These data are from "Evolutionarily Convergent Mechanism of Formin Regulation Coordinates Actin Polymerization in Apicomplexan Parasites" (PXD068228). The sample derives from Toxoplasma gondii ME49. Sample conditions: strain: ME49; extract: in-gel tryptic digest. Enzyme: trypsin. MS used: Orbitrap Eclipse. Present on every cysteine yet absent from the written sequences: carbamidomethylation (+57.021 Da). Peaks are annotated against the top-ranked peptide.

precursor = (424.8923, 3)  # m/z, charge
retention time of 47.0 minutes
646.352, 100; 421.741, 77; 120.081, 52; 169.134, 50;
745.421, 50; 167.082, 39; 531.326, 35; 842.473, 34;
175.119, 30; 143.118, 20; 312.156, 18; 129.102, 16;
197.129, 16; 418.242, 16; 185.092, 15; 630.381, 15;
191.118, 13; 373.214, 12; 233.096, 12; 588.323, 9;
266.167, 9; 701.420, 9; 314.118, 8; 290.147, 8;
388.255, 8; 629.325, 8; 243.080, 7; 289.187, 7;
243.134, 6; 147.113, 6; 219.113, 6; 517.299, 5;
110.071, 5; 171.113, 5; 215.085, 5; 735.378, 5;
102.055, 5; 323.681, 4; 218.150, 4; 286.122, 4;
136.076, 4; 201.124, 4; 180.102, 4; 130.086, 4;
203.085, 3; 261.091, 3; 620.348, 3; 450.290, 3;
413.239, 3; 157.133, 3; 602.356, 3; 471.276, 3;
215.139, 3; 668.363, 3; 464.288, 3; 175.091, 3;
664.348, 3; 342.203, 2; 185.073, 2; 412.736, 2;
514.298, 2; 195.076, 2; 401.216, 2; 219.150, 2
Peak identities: 175.119 [y1 +R], 290.147 [y2 +D], 418.242 [y3 +K], 531.326 [y4 +L], 266.167 [y4^2+], 646.352 [y5 +D], 323.681 [y5^2+], 745.421 [y6 +V], 373.214 [y6^2+], 842.473 [y7 +P], 421.741 [y7^2+], 471.276 [y8^2+ +V], 261.091 [b2 +EM], 401.216 [y3-NH3], 514.298 [y4-NH3], 629.325 [y5-NH3], 412.736 [y7-H2O^2+], 243.080 [b2-H2O], 314.118 [b3-H2O], 102.055 [a1], 233.096 [a2], 143.118 [internal AV-CO], 169.134 [internal VP-CO], 171.113 [internal AV], 175.091 [internal MA-CO], 197.129 [internal VP], 203.085 [internal MA], 312.156 [internal PVD], 668.363 [internal PVDLKD]
Plausible peptides:
1) EMAVPVDLKDR: 0.99
Molecular formula: C54H93N15O18S | Calculated monoisotopic mass: 1271.6544 Da | Precursor mass error: +0.5 ppm | From protein: T-complex protein 1 subunit delta (TGME49_272910, A0A125YUI8) | Position in protein: 150-160 | Residues the ladder does not order: E1-M2